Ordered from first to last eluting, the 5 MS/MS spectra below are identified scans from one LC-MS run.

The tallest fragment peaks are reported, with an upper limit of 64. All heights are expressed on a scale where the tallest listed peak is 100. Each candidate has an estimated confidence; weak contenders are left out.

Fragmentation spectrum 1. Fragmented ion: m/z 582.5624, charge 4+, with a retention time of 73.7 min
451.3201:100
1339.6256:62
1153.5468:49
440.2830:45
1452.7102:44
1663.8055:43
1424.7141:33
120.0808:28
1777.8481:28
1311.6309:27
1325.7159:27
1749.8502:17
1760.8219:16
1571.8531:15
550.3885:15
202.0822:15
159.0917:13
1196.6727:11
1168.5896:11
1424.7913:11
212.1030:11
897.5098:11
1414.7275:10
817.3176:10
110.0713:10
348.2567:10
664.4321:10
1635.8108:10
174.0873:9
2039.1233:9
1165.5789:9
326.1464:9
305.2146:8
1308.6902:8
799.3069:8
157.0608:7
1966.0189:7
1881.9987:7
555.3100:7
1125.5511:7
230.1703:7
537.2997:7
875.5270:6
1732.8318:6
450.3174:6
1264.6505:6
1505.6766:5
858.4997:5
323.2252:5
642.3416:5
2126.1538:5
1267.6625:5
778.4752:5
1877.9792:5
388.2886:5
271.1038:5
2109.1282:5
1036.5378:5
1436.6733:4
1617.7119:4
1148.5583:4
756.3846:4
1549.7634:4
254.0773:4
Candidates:
1. (+304.21)-NSSYFVEWIPNNVK(+304.21), carrying a sodium ion in place of a proton (+21.982 Da) at an undetermined site (probable, 90%)
Precursor neutral mass: 2326.220 Da
Peak identities:
451.3201:100 = y_1
1339.6256:62 = b_8
1153.5468:49 = b_7
440.2830:45 = unassigned
1452.7102:44 = b_9
1663.8055:43 = b_11
1424.7141:33 = a_9
120.0808:28 = immonium F
1777.8481:28 = b_12
1311.6309:27 = a_8
1325.7159:27 = y_8
1749.8502:17 = a_12
1760.8219:16 = b_12-NH3
1571.8531:15 = y_10
550.3885:15 = y_2
202.0822:15 = unassigned
159.0917:13 = immonium W
1196.6727:11 = unassigned
1168.5896:11 = unassigned
1424.7913:11 = y_9
212.1030:11 = PN internal
897.5098:11 = unassigned
1414.7275:10 = unassigned
817.3176:10 = unassigned
110.0713:10 = unassigned
348.2567:10 = unassigned
664.4321:10 = y_3
1635.8108:10 = a_11
174.0873:9 = unassigned
2039.1233:9 = unassigned
1165.5789:9 = unassigned
326.1464:9 = PNN internal
305.2146:8 = intact tag
1308.6902:8 = y_8-NH3
799.3069:8 = unassigned
157.0608:7 = unassigned
1966.0189:7 = unassigned
1881.9987:7 = unassigned
555.3100:7 = unassigned
1125.5511:7 = a_7
230.1703:7 = unassigned
537.2997:7 = unassigned
875.5270:6 = y_5
1732.8318:6 = unassigned
450.3174:6 = unassigned
1264.6505:6 = unassigned
1505.6766:5 = unassigned
858.4997:5 = y_5-NH3
323.2252:5 = unassigned
642.3416:5 = unassigned
2126.1538:5 = unassigned
1267.6625:5 = unassigned
778.4752:5 = y_4
1877.9792:5 = unassigned
388.2886:5 = unassigned
271.1038:5 = unassigned
2109.1282:5 = unassigned
1036.5378:5 = unassigned
1436.6733:4 = unassigned
1617.7119:4 = unassigned
1148.5583:4 = unassigned
756.3846:4 = b_4
1549.7634:4 = b_10
254.0773:4 = unassigned

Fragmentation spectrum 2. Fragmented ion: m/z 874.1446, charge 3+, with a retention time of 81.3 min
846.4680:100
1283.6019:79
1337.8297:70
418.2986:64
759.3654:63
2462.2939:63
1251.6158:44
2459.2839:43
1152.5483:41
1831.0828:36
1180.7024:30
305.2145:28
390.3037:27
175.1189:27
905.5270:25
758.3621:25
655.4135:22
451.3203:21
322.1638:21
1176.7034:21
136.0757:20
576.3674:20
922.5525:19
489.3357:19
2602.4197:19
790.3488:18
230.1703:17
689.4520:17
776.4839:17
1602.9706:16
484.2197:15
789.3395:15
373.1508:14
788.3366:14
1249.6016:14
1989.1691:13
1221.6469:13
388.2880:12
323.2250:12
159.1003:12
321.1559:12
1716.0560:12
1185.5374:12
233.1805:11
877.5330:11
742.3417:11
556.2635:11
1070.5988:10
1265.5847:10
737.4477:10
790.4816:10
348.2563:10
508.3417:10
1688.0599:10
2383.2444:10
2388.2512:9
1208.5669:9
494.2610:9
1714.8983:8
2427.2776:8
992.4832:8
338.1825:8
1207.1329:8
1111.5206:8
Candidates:
1. (+304.21)-LASLSEK(+304.21)PPAIDW(+31.99)AYYR (probable, 85%)
2. other (unlikely, 15%)
Elemental formula: C109[13C]14H188N24[15N]4O34
Calculated monoisotopic mass: 2619.4194 Da
Precursor error: -2.8 ppm
Intensity explained: 41%
Precursor neutral mass: 2619.412 Da
Peak identities:
846.4680:100 = unassigned
1283.6019:79 = y_10
1337.8297:70 = b_7
418.2986:64 = b_1
759.3654:63 = unassigned
2462.2939:63 = unassigned
1251.6158:44 = unassigned
2459.2839:43 = unassigned
1152.5483:41 = unassigned
1831.0828:36 = b_12
1180.7024:30 = unassigned
305.2145:28 = intact tag
390.3037:27 = a_1
175.1189:27 = y_1
905.5270:25 = b_6
758.3621:25 = unassigned
655.4135:22 = unassigned
451.3203:21 = unassigned
322.1638:21 = unassigned
1176.7034:21 = unassigned
136.0757:20 = immonium Y
576.3674:20 = b_3
922.5525:19 = unassigned
489.3357:19 = b_2
2602.4197:19 = unassigned
790.3488:18 = y_5
230.1703:17 = unassigned
689.4520:17 = b_4
776.4839:17 = b_5
1602.9706:16 = b_10
484.2197:15 = y_3-NH3
789.3395:15 = unassigned
373.1508:14 = unassigned
788.3366:14 = unassigned
1249.6016:14 = unassigned
1989.1691:13 = unassigned
1221.6469:13 = unassigned
388.2880:12 = unassigned
323.2250:12 = unassigned
159.1003:12 = unassigned
321.1559:12 = y_2-NH3
1716.0560:12 = b_11
1185.5374:12 = unassigned
233.1805:11 = unassigned
877.5330:11 = a_6
742.3417:11 = unassigned
556.2635:11 = unassigned
1070.5988:10 = unassigned
1265.5847:10 = y_10-H2O
737.4477:10 = unassigned
790.4816:10 = unassigned
348.2563:10 = unassigned
508.3417:10 = unassigned
1688.0599:10 = a_11
2383.2444:10 = unassigned
2388.2512:9 = unassigned
1208.5669:9 = unassigned
494.2610:9 = PPAID internal
1714.8983:8 = unassigned
2427.2776:8 = unassigned
992.4832:8 = unassigned
338.1825:8 = y_2
1207.1329:8 = unassigned
1111.5206:8 = unassigned

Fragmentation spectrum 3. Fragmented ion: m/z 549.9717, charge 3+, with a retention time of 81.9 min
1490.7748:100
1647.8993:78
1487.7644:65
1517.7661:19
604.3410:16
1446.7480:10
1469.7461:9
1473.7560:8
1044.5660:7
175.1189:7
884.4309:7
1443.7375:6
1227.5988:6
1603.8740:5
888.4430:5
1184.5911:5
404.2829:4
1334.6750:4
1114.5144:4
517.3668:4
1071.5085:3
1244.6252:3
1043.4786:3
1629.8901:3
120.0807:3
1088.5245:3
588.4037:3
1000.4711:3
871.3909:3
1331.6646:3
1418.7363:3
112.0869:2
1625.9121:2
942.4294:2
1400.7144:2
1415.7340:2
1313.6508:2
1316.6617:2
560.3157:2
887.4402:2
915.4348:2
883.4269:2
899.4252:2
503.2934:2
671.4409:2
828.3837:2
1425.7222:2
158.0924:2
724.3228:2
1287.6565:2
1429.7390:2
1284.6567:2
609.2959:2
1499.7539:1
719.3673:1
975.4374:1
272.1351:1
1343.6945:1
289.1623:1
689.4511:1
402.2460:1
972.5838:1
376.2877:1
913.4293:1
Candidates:
1. (+304.21)-VLATAFDTTLGGR with a sodium ion in place of a proton (+21.982 Da); the site is not settled (probable, 90%)
Precursor neutral mass: 1646.893 Da
Peak identities:
1490.7748:100 = unassigned
1647.8993:78 = precursor
1487.7644:65 = unassigned
1517.7661:19 = unassigned
604.3410:16 = y_6
1446.7480:10 = unassigned
1469.7461:9 = unassigned
1473.7560:8 = unassigned
1044.5660:7 = b_7
175.1189:7 = y_1
884.4309:7 = unassigned
1443.7375:6 = unassigned
1227.5988:6 = y_12-NH3
1603.8740:5 = unassigned
888.4430:5 = unassigned
1184.5911:5 = unassigned
404.2829:4 = b_1
1334.6750:4 = unassigned
1114.5144:4 = y_11-NH3
517.3668:4 = b_2
1071.5085:3 = unassigned
1244.6252:3 = y_12
1043.4786:3 = y_10-NH3
1629.8901:3 = unassigned
120.0807:3 = immonium F
1088.5245:3 = unassigned
588.4037:3 = b_3
1000.4711:3 = unassigned
871.3909:3 = y_8-NH3
1331.6646:3 = unassigned
1418.7363:3 = unassigned
112.0869:2 = immonium R-NH3
1625.9121:2 = unassigned
942.4294:2 = y_9-NH3
1400.7144:2 = unassigned
1415.7340:2 = unassigned
1313.6508:2 = unassigned
1316.6617:2 = unassigned
560.3157:2 = unassigned
887.4402:2 = unassigned
915.4348:2 = unassigned
883.4269:2 = unassigned
899.4252:2 = unassigned
503.2934:2 = y_5
671.4409:2 = b_4-H2O
828.3837:2 = unassigned
1425.7222:2 = unassigned
158.0924:2 = y_1-NH3
724.3228:2 = y_7-NH3
1287.6565:2 = unassigned
1429.7390:2 = unassigned
1284.6567:2 = unassigned
609.2959:2 = unassigned
1499.7539:1 = unassigned
719.3673:1 = unassigned
975.4374:1 = unassigned
272.1351:1 = y_3-NH3
1343.6945:1 = unassigned
289.1623:1 = y_3
689.4511:1 = b_4
402.2460:1 = y_4
972.5838:1 = unassigned
376.2877:1 = a_1
913.4293:1 = unassigned

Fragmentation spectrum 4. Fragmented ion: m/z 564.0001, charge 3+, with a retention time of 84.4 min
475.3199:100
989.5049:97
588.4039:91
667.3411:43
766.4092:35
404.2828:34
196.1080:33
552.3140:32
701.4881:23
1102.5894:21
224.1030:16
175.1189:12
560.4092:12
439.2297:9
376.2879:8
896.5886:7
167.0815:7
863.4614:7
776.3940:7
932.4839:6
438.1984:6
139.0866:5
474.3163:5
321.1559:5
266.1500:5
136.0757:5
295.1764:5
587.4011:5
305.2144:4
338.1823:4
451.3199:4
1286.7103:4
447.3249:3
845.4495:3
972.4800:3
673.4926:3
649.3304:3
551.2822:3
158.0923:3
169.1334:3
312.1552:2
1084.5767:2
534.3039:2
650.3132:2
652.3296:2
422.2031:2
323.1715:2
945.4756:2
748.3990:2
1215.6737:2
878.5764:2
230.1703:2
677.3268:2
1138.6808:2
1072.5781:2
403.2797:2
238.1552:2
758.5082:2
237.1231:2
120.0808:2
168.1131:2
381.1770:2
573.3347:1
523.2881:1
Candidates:
1. (+304.21)-VALIGS(-18.01)PVDLTYR (probable, 90%)
Elemental formula: C72[13C]7H129N17[15N]2O21
Calculated monoisotopic mass: 1688.9786 Da
Precursor error: -0.1 ppm
Intensity explained: 86%
Precursor neutral mass: 1688.978 Da
Peak identities:
475.3199:100 = b_2
989.5049:97 = y_9
588.4039:91 = b_3
667.3411:43 = y_5
766.4092:35 = y_6
404.2828:34 = b_1
196.1080:33 = unassigned
552.3140:32 = y_4
701.4881:23 = b_4
1102.5894:21 = y_10
224.1030:16 = GS(-18.01)P internal
175.1189:12 = y_1
560.4092:12 = a_3
439.2297:9 = y_3
376.2879:8 = a_1
896.5886:7 = unassigned
167.0815:7 = S(-18.01)P internal
863.4614:7 = y_7
776.3940:7 = unassigned
932.4839:6 = y_8
438.1984:6 = unassigned
139.0866:5 = S(-18.01)P-CO internal
474.3163:5 = unassigned
321.1559:5 = y_2-NH3
266.1500:5 = S(-18.01)PV internal
136.0757:5 = immonium Y
295.1764:5 = unassigned
587.4011:5 = unassigned
305.2144:4 = intact tag
338.1823:4 = y_2
451.3199:4 = unassigned
1286.7103:4 = y_12
447.3249:3 = a_2
845.4495:3 = y_7-H2O
972.4800:3 = y_9-NH3
673.4926:3 = a_4
649.3304:3 = y_5-H2O
551.2822:3 = unassigned
158.0923:3 = y_1-NH3
169.1334:3 = unassigned
312.1552:2 = PVD internal
1084.5767:2 = y_10-H2O
534.3039:2 = y_4-H2O
650.3132:2 = y_5-NH3
652.3296:2 = unassigned
422.2031:2 = y_3-NH3
323.1715:2 = GS(-18.01)PV internal
945.4756:2 = unassigned
748.3990:2 = y_6-H2O
1215.6737:2 = y_11
878.5764:2 = unassigned
230.1703:2 = unassigned
677.3268:2 = unassigned
1138.6808:2 = b_9
1072.5781:2 = unassigned
403.2797:2 = unassigned
238.1552:2 = unassigned
758.5082:2 = b_5
237.1231:2 = unassigned
120.0808:2 = unassigned
168.1131:2 = unassigned
381.1770:2 = S(-18.01)PVD internal
573.3347:1 = unassigned
523.2881:1 = unassigned

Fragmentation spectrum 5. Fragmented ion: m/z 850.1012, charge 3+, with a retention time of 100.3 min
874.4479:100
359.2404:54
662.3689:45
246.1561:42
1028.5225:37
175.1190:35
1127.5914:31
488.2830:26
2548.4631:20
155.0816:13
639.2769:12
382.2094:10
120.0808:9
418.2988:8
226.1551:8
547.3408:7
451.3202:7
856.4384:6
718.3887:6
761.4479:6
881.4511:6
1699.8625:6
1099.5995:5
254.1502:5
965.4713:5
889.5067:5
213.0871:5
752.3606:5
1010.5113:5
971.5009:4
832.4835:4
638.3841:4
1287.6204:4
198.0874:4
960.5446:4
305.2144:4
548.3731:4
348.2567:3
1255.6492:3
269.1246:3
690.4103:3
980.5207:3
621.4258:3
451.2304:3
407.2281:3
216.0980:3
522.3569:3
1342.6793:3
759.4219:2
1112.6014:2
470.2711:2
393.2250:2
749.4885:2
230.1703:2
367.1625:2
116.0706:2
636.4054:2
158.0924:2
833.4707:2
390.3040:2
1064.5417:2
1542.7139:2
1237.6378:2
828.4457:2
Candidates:
1. (+304.21)-LEDPDPGVQSAAVNVIC(+47.98)ELAR (probable, 90%)
Elemental formula: C101[13C]7H179N27[15N]2O39S
Calculated monoisotopic mass: 2547.2811 Da
Precursor error: +0.3 ppm
Intensity explained: 78%
Precursor neutral mass: 2547.282 Da
Peak identities:
874.4479:100 = b_5
359.2404:54 = y_3
662.3689:45 = b_3
246.1561:42 = y_2
1028.5225:37 = b_7
175.1190:35 = y_1
1127.5914:31 = b_8
488.2830:26 = y_4
2548.4631:20 = unassigned
155.0816:13 = PG internal
639.2769:12 = y_5
382.2094:10 = PGVQ internal
120.0808:9 = unassigned
418.2988:8 = b_1
226.1551:8 = unassigned
547.3408:7 = b_2
451.3202:7 = unassigned
856.4384:6 = b_5-H2O
718.3887:6 = unassigned
761.4479:6 = unassigned
881.4511:6 = unassigned
1699.8625:6 = unassigned
1099.5995:5 = a_8
254.1502:5 = PGV internal
965.4713:5 = y_8
889.5067:5 = unassigned
213.0871:5 = DP internal
752.3606:5 = y_6
1010.5113:5 = b_7-H2O
971.5009:4 = b_6
832.4835:4 = unassigned
638.3841:4 = unassigned
1287.6204:4 = unassigned
198.0874:4 = QS-H2O internal
960.5446:4 = unassigned
305.2144:4 = intact tag
548.3731:4 = unassigned
348.2567:3 = unassigned
1255.6492:3 = b_9
269.1246:3 = unassigned
690.4103:3 = unassigned
980.5207:3 = unassigned
621.4258:3 = unassigned
451.2304:3 = unassigned
407.2281:3 = unassigned
216.0980:3 = QS internal
522.3569:3 = unassigned
1342.6793:3 = b_10
759.4219:2 = b_4
1112.6014:2 = unassigned
470.2711:2 = y_4-H2O
393.2250:2 = unassigned
749.4885:2 = unassigned
230.1703:2 = unassigned
367.1625:2 = PDPG internal
116.0706:2 = unassigned
636.4054:2 = unassigned
158.0924:2 = y_1-NH3
833.4707:2 = unassigned
390.3040:2 = a_1
1064.5417:2 = y_9
1542.7139:2 = unassigned
1237.6378:2 = b_9-H2O
828.4457:2 = unassigned

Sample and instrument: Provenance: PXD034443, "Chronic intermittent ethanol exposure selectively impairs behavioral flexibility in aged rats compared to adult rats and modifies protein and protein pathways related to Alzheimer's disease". Sample from Rattus norvegicus. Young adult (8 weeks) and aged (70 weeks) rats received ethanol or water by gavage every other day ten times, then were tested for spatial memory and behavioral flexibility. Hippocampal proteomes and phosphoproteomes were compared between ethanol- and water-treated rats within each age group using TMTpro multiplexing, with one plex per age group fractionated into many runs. The sample: material: hippocampus; time: aged (70 weeks old at start); tmt mix: ethanol gavage and water gavage rats; fraction: 14. The enzyme used for digestion was trypsin. MS instrument: Q Exactive HF.